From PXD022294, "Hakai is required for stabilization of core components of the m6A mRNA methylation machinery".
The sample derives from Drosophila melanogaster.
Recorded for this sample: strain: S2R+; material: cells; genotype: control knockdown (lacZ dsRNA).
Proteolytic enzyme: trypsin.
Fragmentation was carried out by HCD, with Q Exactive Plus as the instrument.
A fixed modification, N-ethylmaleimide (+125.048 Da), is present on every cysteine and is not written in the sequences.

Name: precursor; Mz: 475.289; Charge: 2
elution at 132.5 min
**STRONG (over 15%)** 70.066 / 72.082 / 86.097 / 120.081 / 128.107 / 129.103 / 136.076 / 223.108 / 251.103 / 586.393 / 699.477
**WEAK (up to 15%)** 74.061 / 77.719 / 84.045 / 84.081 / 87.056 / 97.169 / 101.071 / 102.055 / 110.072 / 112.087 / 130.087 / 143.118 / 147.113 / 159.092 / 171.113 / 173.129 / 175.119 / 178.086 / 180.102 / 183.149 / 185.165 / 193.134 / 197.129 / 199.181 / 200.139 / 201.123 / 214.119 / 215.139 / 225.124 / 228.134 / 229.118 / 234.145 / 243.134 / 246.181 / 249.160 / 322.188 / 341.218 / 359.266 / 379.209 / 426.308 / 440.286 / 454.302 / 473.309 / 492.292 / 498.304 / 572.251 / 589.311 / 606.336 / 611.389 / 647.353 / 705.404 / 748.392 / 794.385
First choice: SYILNIVK
P(correct): 99%
PTMs: none | Calculated mass: 948.5644 Da | Intensity explained: 64% | Bonds covered: 6 of 7 | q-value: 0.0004 | Protein match: T-complex protein 1 subunit delta (CCT4, Q9VK69) | Protein positions: 275-282 | Neutral mass: 948.563 Da | Order taken from the database: S1-Y2
Labelled peaks:
m/z 72.082: imm. V
m/z 84.081: imm. K-NH3
m/z 86.097: imm. L/I
m/z 87.056: imm. N
m/z 129.103: y1-H2O
m/z 130.087: y1-NH3
m/z 136.076: imm. Y
m/z 147.113: y1
m/z 200.139: int(LN-CO)
m/z 223.108: a2
m/z 228.134: int(LN)
m/z 246.181: y2
m/z 251.103: b2
m/z 341.218: int(ILN)
m/z 359.266: y3
m/z 440.286: int(LNIV)
m/z 454.302: int(ILNI)
m/z 473.309: y4
m/z 586.393: y5
m/z 699.477: y6
Probably co-isolated: ELVNLGFR (2+), giving y1 175.119, b2 243.134, y2 322.188, y3 379.209, y4 492.292, y5 606.336, y6 705.404